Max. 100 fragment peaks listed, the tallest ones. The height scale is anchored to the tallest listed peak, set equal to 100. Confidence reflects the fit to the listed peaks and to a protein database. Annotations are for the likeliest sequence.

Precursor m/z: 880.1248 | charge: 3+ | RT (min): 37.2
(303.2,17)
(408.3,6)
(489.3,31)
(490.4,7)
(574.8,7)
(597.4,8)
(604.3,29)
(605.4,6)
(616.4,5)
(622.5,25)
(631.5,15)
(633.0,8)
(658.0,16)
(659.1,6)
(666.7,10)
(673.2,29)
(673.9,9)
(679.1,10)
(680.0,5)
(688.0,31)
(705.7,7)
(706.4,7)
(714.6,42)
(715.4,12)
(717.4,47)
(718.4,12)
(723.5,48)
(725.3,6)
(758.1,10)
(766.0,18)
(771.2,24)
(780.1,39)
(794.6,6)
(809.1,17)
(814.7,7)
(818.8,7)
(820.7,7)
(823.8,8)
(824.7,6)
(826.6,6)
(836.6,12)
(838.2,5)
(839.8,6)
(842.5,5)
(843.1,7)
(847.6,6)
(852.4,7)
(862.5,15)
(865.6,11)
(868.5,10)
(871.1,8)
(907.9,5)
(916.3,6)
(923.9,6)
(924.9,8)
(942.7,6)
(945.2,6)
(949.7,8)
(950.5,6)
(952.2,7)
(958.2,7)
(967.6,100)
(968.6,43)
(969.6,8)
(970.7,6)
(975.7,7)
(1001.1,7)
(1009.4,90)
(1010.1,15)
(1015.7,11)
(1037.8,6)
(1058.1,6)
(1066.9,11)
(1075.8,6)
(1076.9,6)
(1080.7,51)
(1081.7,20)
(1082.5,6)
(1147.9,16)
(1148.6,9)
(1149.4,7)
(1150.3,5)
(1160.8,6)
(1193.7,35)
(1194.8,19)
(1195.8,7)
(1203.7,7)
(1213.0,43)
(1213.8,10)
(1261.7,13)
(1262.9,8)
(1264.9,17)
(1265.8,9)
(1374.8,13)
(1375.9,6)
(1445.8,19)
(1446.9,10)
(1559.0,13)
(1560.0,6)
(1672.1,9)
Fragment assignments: 303.2 y2 | 489.3 y4 | 604.3 y5 | 717.4 y6 | 967.6 y8 | 1080.7 y9 | 1193.7 y10 | 597.4 y10++ | 1264.9 y11 | 633.0 y11++ | 1009.4 y18++ | 673.2 y18+++ | 766.0 y20+++ | 1213.0 y21++ | 809.1 y21+++ | 1261.7 b11 | 631.5 b11++ | 1374.8 b12 | 688.0 b12++ | 1445.8 b13 | 723.5 b13++ | 1559.0 b14 | 780.1 b14++ | 1672.1 b15 | 836.6 b15++ | 1075.8 b19++ | 862.5 y7-H2O | 1203.7 y21-H2O++ | 679.1 b12-H2O++ | 714.6 b13-H2O++ | 771.2 b14-H2O++ | 871.1 b16-H2O++ | 622.5 b11-H2O++ or b5 | 1066.9 y19++ or b19-H2O++ | 490.4 y4 13C | 605.4 y5 13C | 718.4 y6 13C | 968.6 y8 13C | 1081.7 y9 13C | 1194.8 y10 13C | 1262.9 b11 13C | 1265.8 y11 13C | 1375.9 b12 13C | 1446.9 b13 13C | 1560.0 b14 13C
Sequences that fit:
- TIEYDPNRSANIALISYIDGEKR (0.99)
Formula: C115H184N32O39
Theoretical neutral mass: 2637.3398 Da
Precursor mass error: +4.8 ppm
Bond coverage: 12 of 22
From protein: Large ribosomal subunit protein uL2 (rplB, Q4AAE3)
Taxon: Mesomycoplasma hyopneumoniae
Precursor neutral mass: 2637.353 Da
Residues whose order the peaks leave open: T1-I2, Y4-D5, P6-N11, S16-Y17, G20-E21, K22-R23

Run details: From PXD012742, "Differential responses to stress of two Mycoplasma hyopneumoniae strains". The study covers Mesomycoplasma hyopneumoniae J and Mesomycoplasma hyopneumoniae 7448. The digesting enzyme was trypsin. The fragmentation method was CID, and the measurements were made on LTQ Orbitrap Elite. Fragment m/z values are accurate only to about 0.5.